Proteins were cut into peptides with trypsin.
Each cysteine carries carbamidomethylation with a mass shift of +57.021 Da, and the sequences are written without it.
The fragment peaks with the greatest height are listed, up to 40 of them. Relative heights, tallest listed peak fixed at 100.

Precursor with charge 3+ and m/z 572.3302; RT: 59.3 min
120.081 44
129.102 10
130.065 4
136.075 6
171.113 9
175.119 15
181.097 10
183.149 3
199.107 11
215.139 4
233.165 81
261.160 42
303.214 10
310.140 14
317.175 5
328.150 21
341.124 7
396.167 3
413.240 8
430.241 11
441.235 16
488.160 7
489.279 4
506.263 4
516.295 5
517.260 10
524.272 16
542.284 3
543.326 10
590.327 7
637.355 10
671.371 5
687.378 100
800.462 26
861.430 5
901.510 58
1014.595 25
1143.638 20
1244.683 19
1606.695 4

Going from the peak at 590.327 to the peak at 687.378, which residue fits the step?
The observed gap, 97.051, agrees with the residue mass of proline (P), 97.053.

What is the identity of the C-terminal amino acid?
Arginine, symbol R.

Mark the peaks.
y1	175.12
y2	303.21
y4	489.28
y5	590.33
y6	687.38
y7	800.46
y8	901.51
y9	1014.60
y10	1143.64
y11	1244.68
y12++	671.37
b2	261.16
a2	233.17
internal PT-CO	171.11
internal PT-H2O	181.10
internal PT	199.11
internal IT	215.14
internal PTE-H2O	310.14
internal PTE	328.15
internal TLPT	413.24
internal IPTE	441.24
internal PTEIT	542.28
immonium F	120.08

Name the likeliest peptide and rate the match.
FIIPTEITLPTGEKR
Assignment confidence: 0.99